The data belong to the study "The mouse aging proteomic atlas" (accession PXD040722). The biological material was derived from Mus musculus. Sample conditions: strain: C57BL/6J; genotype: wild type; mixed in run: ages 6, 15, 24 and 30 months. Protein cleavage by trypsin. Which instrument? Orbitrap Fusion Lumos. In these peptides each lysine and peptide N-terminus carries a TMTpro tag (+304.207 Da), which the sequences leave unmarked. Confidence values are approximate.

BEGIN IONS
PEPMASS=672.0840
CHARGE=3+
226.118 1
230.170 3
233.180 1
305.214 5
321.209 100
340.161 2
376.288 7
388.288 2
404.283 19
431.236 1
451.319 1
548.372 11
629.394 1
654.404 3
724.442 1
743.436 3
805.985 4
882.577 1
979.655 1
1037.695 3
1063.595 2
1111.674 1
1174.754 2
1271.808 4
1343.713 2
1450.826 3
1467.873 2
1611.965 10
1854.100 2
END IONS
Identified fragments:
451.319: y1
548.372: y2
1037.695: y4
1174.754: y5
1271.808: y6
805.985: y9++
404.283: b1
629.394: b3
743.436: b4
376.288: a1
340.161: internal PQN
724.442: internal PHGK
305.214: intact tag
Putative IDs:
- VPQNPHGKPK (prob. 99%)
Theoretical neutral mass: 2013.2305 Da; Precursor error: -0.2 ppm; Bonds covered: 7 of 9; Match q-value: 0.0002; From protein: Nucleolin (Ncl, P09405); Position in protein: 515-524; Taxon: Mus musculus; Measured neutral mass: 2013.230 Da; Order not fixed by the main ion series: P2-Q3, G7-K8